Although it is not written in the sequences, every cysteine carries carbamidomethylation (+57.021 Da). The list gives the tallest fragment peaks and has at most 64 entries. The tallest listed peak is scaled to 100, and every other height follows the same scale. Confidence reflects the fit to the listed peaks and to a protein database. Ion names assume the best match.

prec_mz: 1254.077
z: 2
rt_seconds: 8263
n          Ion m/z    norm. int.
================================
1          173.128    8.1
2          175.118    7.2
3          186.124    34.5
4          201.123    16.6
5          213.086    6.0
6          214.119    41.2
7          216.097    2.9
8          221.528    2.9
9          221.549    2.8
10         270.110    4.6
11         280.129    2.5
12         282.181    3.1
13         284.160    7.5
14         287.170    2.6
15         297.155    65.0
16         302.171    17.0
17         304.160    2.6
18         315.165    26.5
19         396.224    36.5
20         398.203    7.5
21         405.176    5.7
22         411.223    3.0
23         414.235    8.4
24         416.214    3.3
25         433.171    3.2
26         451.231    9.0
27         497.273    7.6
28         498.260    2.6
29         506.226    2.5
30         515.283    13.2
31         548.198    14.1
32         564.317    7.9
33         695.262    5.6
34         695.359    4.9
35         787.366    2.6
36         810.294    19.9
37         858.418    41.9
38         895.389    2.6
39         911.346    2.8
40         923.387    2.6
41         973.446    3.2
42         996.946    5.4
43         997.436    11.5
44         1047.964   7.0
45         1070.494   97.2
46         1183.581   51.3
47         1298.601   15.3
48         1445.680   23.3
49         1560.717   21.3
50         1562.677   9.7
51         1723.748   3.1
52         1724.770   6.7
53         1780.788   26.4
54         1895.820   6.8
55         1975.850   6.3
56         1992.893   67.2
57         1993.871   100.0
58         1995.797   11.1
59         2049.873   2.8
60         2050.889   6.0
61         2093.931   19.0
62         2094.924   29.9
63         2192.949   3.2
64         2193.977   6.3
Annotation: 1070.494: y8 | 1992.893: y16 | 297.155: b3-H2O | 1183.581: y9 | 858.418: y6 | 214.119: b2 | 396.224: b4-H2O | 186.124: a2 | 2094.924: y17 iso1 | 315.165: b3 | 1780.788: y14 | 1445.680: y11 | 1560.717: y12 | 2093.931: y17 | 302.171: internal TVT | 201.123: internal VT | 1298.601: y10 | 548.198: internal PDGYD | 515.283: b5 | 451.231: y3 | 414.235: b4 | 173.128: internal VT-CO | 564.317: y4 | 497.273: b5-H2O | 284.160: internal TVT-H2O | 175.118: y1 | 1895.820: y15 | 1975.850: y16-NH3 | 213.086: internal PD | 996.946: y16²⁺ | 695.359: y5 | 270.110: internal PDG | 973.446: y7 | 433.171: internal PDGY | 2192.949: y18 | 1723.748: y13 | 304.160: y2 | 498.260: b5-NH3 | 287.170: a3
Peptide matches: {"NVTVTPDGYDFDIPDYMLFER": 0.99}
Molecular formula: C114H163N25O37S | Intensity explained: 77% | Cleavages seen: 19 of 20 | Source protein: Chemotaxis protein MotB (B9G79_03135, A0A1Z3N583) | Position in protein: 130-150 | Precursor neutral mass: 2506.139 Da | Order not fixed by the main ion series: N1-V2

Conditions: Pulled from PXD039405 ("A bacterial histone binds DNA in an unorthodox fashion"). Experimental condition: organism: Bdellovibrio bacteriovorus; material: cells; extract: whole cell extract; method: Q Exactive, HCD, 120 min gradient. Proteins were subjected to digestion with trypsin. Tandem mass spectra were obtained by HCD.